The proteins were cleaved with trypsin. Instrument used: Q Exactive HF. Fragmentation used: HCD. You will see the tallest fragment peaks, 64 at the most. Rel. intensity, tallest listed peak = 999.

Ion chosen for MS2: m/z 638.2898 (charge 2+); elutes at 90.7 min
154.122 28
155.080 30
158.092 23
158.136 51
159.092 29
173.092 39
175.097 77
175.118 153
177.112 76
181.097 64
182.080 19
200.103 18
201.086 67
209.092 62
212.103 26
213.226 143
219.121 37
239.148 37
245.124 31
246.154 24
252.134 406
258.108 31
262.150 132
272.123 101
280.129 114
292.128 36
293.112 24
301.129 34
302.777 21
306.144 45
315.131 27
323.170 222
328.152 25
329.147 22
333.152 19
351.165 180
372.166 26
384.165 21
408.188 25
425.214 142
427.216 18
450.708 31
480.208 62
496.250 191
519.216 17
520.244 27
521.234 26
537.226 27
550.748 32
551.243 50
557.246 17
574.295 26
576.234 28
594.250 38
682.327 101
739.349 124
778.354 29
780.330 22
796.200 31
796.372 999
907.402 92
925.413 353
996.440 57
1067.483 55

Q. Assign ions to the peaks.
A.
- y1 +R, 175.118
- y2 +S, 262.150
- y3 +Y, 425.214
- y4 +A, 496.250
- y5 +W, 682.327
- y6 +G, 739.349
- y7 +G, 796.372
- y8 +E, 925.413
- y10 +AA, 1067.483
- b2 +(pyro)-QP, 209.092
- b3 +A, 280.129
- b4 +A, 351.165
- b5 +E, 480.208
- b6 +G, 537.226
- b7 +G, 594.250
- b8 +W, 780.330
- y1-NH3, 158.092
- y2-NH3, 245.124
- y3-NH3, 408.188
- y7-H2O, 778.354
- y8-H2O, 907.402
- b4-H2O, 333.152
- b6-H2O, 519.216
- b7-H2O, 576.234
- a2, 181.097
- a3, 252.134
- a4, 323.170
- int. AE-CO, 173.092
- int. AE, 201.086
- int. AEG, 258.108
- int. AAE, 272.123
- int. GGW, 301.129
- int. AEGG, 315.131
- int. AAEG, 329.147
- int. GGWA, 372.166
- W immonium, 159.092

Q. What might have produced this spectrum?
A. (pyro)-QPAAEGGWAYSR
Confidence: very strong, 99%
Runners-up: none